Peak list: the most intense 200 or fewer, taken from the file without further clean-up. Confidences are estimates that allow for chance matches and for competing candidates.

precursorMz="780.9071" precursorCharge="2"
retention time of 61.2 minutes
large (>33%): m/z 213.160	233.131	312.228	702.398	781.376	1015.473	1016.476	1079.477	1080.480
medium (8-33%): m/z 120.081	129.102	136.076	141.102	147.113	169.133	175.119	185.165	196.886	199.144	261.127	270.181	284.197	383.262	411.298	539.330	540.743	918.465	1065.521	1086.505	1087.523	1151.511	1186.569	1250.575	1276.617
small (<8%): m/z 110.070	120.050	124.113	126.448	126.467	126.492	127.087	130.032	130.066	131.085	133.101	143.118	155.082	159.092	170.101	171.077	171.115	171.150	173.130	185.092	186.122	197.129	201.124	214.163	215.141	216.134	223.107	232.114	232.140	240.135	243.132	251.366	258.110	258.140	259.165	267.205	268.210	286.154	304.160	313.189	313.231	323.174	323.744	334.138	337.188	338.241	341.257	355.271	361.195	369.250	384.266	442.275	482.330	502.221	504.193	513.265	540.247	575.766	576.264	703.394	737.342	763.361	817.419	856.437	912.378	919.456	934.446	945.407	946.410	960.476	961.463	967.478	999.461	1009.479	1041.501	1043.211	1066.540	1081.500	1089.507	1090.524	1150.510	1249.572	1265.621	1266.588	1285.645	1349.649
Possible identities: {"VIVVAPAM(+15.99)NSAMWR": "70%", "VIVVAPAMNSAM(+15.99)WR": "20%"}
The site of the modification is ambiguous.
From protein: Flavoprotein domain-containing protein (SMACR_07817, A0A8S8ZSH6) | Residues: 170-183 | Species: Sordaria macrospora
Matched peaks (top candidate): y1 175.119 | y2 361.195 | y9 1079.477 | y9(2+) 540.247 | y10 1150.510 | y10(2+) 575.766 | y11 1249.572 | b2 213.160 | b3 312.228 | b4 411.298 | b5 482.330 | y9-CH4SO 1015.473 | a2 185.165 | APA internal 240.135 | VVA internal 270.181 | imm. W 159.092 | b2 13C 214.163 | b3 13C 313.231 | y9 13C 1080.480 | y11 13C 1250.575
Likely co-fragmented peptide: M(+15.99)IPSKPM(+15.99)C(+57.02)VEAFTDYPPLGR [z=3] - y2 232.140 | b2 261.127 | y4 442.275 | y5 539.330 | y6 702.398 | y7 817.419 | y8 918.465 | y11 1265.621

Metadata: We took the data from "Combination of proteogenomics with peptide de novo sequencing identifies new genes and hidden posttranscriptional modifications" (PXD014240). The sample is from Sordaria macrospora. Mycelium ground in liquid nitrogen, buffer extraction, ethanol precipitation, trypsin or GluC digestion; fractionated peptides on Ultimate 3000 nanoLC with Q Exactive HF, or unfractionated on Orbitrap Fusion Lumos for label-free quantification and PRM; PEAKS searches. Sample conditions: strain: R19027 (wild type); genotype: wild type; genome: PRJNA391581; material: mycelium; time: 7 days; medium: BMM liquid medium; method: trypsin digestion, pH 8. Peptides were produced with trypsin as the protease.